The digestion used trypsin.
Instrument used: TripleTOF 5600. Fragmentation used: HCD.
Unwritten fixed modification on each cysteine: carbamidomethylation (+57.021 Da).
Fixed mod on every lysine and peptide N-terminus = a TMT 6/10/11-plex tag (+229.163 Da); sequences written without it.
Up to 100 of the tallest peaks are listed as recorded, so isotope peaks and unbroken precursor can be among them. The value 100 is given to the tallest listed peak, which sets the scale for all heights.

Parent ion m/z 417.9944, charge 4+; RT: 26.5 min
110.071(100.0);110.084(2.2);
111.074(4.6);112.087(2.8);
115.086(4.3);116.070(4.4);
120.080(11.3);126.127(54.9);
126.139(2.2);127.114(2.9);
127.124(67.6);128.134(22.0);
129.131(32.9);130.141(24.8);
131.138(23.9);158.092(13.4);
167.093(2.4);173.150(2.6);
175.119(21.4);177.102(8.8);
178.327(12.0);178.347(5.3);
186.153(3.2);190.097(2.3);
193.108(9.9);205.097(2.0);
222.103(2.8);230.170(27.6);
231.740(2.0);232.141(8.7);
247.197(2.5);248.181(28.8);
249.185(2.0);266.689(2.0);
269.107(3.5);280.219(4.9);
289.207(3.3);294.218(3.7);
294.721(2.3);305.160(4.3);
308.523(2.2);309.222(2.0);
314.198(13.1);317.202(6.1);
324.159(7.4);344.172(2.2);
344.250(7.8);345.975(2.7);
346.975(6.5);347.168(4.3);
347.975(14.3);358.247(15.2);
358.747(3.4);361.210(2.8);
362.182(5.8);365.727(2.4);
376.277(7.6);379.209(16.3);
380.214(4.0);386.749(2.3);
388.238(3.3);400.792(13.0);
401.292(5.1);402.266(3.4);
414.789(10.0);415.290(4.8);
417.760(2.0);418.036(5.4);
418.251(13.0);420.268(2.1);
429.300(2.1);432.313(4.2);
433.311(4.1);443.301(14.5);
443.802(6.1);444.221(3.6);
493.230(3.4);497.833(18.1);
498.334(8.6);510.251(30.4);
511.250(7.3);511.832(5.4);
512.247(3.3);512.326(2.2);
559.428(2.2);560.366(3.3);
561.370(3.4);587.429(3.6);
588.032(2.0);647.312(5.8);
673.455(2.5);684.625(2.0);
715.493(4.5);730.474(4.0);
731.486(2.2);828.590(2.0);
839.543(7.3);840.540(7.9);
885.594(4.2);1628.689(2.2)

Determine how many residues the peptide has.
10 residues in total.

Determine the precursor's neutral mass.
1667.948 Da; that is (m/z − 1.00728) times 4.

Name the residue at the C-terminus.
Arginine, R.

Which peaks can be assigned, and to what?
110.07 = immonium H | 127.12 = reporter ion | 126.13 = reporter ion | 129.13 = reporter ion | 510.25 = y4 | 230.17 = tag ion | 130.14 = reporter ion | 131.14 = reporter ion | 128.13 = reporter ion | 175.12 = y1 | 379.21 = y3 | 358.25 = b2^2 | 443.30 = b4^2 | 158.09 = y1-17 | 120.08 = immonium F | 414.79 = b3^2 | 177.10 = int. GF-28 | 324.16 = y5^2 | 511.25 = y4 isotope | 443.80 = b4^2 isotope | 362.18 = y3-17 | 647.31 = y5 | 511.83 = b5^2 | 415.29 = b3^2 isotope | 111.07 = immonium H isotope | 715.49 = b2 | 305.16 = y2-17 | 885.59 = b4 | 380.21 = y3 isotope | 294.22 = b1^2 | 587.43 = b1 | 269.11 = int. HM | 358.75 = b2^2 isotope | 112.09 = immonium R-17 | 294.72 = b1^2 isotope | 205.10 = int. GF

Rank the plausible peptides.
  KQLGHHMGFR: 0.99

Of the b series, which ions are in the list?
b1, b2, b3, b4 and b5.

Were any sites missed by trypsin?
Uncut after K1; total 1.

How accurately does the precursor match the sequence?
By calculation the m/z is 417.9935, which means an error of +2.2 ppm.